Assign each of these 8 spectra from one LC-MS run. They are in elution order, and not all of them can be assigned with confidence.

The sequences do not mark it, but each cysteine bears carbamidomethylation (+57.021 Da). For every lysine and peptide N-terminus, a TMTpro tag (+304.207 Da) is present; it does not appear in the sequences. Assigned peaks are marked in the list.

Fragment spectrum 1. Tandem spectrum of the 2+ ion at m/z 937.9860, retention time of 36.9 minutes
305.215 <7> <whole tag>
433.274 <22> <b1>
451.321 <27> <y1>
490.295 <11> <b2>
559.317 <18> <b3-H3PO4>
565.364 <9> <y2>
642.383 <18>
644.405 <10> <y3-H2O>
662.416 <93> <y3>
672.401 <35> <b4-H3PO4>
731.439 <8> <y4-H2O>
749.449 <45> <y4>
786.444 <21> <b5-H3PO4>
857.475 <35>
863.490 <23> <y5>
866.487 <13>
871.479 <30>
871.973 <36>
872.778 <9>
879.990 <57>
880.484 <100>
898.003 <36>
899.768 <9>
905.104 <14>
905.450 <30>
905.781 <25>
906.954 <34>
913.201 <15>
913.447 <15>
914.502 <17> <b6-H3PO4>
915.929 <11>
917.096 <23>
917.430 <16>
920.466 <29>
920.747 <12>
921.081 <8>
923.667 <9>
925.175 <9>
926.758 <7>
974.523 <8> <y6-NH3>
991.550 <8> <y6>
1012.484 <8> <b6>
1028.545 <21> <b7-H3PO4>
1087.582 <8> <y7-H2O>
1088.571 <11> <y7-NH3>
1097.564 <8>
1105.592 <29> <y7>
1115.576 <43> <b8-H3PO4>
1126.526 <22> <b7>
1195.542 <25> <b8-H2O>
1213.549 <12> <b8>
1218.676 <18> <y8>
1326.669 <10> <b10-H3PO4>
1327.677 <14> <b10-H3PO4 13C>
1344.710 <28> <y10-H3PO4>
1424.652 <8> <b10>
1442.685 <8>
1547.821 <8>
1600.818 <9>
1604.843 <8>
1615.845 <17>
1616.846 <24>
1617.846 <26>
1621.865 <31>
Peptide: QGS[Phospho]INQNSPNK
Probability: 0.99
Could also be: none
Taxon: Plasmodium falciparum

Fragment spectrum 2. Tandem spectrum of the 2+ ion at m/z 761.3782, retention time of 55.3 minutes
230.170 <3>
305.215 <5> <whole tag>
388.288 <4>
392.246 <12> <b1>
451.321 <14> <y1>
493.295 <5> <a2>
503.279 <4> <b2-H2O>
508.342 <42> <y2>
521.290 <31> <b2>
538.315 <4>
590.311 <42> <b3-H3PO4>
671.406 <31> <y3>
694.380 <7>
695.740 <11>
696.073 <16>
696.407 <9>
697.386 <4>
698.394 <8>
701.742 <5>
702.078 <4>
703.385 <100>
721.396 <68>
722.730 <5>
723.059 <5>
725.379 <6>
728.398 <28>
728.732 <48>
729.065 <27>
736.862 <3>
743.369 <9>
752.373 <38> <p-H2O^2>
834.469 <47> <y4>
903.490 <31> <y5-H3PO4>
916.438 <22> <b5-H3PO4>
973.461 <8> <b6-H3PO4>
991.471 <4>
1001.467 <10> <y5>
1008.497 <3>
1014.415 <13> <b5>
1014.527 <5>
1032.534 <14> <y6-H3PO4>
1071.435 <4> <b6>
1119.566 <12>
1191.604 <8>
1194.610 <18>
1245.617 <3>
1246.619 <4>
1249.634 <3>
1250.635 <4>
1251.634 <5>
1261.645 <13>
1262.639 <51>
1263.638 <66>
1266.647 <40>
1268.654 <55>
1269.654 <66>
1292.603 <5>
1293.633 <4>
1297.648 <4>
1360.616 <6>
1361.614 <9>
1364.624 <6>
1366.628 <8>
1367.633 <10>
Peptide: SES[Phospho]YYGK
Probability: 0.99
Could also be: none
Taxon: Plasmodium falciparum

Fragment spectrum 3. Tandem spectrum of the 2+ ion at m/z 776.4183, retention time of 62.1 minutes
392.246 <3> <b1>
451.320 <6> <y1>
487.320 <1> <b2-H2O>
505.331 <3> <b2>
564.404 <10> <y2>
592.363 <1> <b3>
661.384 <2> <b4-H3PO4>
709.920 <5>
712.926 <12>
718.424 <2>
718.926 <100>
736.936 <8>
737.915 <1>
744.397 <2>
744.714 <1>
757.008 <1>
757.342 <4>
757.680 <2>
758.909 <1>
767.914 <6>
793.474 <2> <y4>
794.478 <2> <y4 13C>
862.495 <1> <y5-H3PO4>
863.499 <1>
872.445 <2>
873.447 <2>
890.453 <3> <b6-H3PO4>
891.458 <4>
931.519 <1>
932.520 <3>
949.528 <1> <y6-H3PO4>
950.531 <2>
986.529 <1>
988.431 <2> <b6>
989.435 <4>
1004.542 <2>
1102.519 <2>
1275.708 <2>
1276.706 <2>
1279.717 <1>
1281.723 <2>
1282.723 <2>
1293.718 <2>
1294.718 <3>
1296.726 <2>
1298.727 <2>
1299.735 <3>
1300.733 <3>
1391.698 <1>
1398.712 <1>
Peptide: SISS[Phospho]NDIK
Probability: 0.98
Could also be: none

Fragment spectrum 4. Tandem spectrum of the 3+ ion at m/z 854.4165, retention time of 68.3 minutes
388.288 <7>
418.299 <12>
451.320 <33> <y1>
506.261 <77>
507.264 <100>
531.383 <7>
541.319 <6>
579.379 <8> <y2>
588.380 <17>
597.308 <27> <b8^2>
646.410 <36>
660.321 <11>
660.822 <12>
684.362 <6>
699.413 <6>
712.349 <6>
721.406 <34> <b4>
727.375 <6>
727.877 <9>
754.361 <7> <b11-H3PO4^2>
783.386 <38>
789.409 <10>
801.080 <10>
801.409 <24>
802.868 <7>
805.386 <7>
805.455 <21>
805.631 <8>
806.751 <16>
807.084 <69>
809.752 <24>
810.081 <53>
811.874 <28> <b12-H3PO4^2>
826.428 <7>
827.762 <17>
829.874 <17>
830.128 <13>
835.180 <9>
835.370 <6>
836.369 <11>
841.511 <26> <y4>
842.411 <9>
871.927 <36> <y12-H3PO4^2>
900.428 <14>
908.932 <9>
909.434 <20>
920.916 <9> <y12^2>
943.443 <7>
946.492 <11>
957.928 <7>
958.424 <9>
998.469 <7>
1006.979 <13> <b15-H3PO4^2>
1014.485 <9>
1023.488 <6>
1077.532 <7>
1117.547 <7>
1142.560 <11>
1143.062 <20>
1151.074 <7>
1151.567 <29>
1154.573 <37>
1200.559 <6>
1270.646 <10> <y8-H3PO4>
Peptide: TISDNRSDNMS[Phospho]DYVQK
Probability: 0.85
Could also be: IIDT[Phospho]SNNVNQMNDEHK with an M+1 precursor, 0.10
The evidence is split between these peptides.
Taxon: Plasmodium falciparum

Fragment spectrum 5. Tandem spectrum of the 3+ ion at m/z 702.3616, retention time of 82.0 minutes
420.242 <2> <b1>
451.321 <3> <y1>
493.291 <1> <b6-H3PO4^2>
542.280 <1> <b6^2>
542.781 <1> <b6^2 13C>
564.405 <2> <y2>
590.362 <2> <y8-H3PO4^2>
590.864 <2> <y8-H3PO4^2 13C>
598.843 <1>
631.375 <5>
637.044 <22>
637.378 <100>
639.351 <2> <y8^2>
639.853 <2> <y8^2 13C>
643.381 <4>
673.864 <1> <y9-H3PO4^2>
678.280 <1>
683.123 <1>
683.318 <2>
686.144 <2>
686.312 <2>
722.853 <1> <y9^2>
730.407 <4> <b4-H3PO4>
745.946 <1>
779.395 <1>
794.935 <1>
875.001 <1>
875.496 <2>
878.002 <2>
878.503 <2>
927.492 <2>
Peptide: DIQS[Phospho]VRGAYS[Phospho]IK
Probability: 0.85
Could also be: none
Taxon: Plasmodium falciparum

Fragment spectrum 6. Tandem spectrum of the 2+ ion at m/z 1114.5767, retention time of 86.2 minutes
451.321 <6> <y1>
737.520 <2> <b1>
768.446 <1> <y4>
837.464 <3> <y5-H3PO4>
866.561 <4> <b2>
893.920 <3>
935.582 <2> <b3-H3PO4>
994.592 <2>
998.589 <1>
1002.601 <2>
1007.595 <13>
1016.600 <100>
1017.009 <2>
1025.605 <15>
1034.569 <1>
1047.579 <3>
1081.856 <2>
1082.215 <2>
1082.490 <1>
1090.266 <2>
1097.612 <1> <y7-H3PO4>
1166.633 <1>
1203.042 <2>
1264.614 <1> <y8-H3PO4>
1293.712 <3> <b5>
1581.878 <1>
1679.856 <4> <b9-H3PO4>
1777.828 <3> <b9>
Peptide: KES[Phospho]FLS[Phospho]TTDK
Probability: 0.95
Could also be: none
Taxon: Plasmodium falciparum

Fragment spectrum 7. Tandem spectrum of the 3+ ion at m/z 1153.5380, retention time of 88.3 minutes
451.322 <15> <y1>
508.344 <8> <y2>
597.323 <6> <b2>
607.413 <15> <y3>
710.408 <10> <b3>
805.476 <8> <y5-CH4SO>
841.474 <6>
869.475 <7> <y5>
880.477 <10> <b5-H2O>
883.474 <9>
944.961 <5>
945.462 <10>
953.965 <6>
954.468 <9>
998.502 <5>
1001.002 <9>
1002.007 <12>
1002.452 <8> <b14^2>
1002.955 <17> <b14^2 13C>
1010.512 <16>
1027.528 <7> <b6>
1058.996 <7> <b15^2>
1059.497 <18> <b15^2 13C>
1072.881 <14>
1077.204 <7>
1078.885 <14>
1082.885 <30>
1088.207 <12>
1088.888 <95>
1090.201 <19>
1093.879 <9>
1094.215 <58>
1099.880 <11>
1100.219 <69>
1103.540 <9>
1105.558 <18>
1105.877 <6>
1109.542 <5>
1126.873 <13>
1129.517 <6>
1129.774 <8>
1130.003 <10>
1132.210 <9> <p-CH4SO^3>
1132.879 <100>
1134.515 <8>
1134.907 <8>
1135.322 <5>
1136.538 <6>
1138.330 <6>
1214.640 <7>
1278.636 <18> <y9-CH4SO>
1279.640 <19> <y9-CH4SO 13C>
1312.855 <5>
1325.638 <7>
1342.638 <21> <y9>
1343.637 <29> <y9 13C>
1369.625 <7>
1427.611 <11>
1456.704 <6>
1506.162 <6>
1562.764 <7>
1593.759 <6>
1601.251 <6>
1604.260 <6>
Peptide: YEISTENNES[Phospho]TTLHLPM[Oxidation]NDM[Oxidation]DVGK
Probability: 0.45
Could also be: YEISTENNESTT[Phospho]LHLPM[Oxidation]NDM[Oxidation]DVGK, 0.20; YEISTENNEST[Phospho]TLHLPM[Oxidation]NDM[Oxidation]DVGK, 0.15; YEIS[Phospho]TENNESTTLHLPM[Oxidation]NDM[Oxidation]DVGK, 0.05
Localization is not certain.
Taxon: Plasmodium falciparum

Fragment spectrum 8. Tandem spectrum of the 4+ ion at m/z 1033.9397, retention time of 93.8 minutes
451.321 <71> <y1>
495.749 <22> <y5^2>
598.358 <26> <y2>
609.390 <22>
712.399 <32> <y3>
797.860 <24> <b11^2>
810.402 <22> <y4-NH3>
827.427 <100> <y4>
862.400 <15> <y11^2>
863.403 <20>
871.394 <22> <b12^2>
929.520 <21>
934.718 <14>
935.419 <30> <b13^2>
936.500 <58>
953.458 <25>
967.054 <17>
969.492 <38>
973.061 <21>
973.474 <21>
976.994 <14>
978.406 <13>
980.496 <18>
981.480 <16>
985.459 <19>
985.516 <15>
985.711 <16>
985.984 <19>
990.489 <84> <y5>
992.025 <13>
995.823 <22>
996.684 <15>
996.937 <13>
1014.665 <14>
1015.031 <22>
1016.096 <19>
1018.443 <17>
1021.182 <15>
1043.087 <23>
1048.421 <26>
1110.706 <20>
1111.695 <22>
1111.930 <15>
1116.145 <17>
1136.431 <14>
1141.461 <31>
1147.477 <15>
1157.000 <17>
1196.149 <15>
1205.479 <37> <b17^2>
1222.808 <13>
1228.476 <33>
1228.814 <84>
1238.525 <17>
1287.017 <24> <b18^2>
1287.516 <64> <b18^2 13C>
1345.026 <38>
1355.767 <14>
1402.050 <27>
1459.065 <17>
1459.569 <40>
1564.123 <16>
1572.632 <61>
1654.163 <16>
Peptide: YDNTNEEVHGMFQS[Phospho]DEEYDNNNLYDNM[Oxidation]K
Probability: 0.45
Could also be: YDNTNEEVHGMFQSDEEY[Phospho]DNNNLYDNM[Oxidation]K, 0.40
Localization is not certain.

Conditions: The sample comes from Plasmodium falciparum 3D7. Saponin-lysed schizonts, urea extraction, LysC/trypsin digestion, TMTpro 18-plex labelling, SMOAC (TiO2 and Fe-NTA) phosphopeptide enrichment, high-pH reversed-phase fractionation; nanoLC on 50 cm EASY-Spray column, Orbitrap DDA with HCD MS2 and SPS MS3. Sample conditions: strain: 3D7; material: schizonts; treatment: compound 2 for 2 h then washout for 15 min; extract: phosphopeptides (SMOAC TiO2 and Fe-NTA), high pH reversed-phase fraction; tmt mix: PKG-GFP control, pkg T695A and pkg T695E lines (rapamycin treated), 3 biological x 2 technical replicates; fraction: 4. Peptides were generated by digestion with trypsin. Instrument and fragmentation method: Orbitrap Eclipse, CID.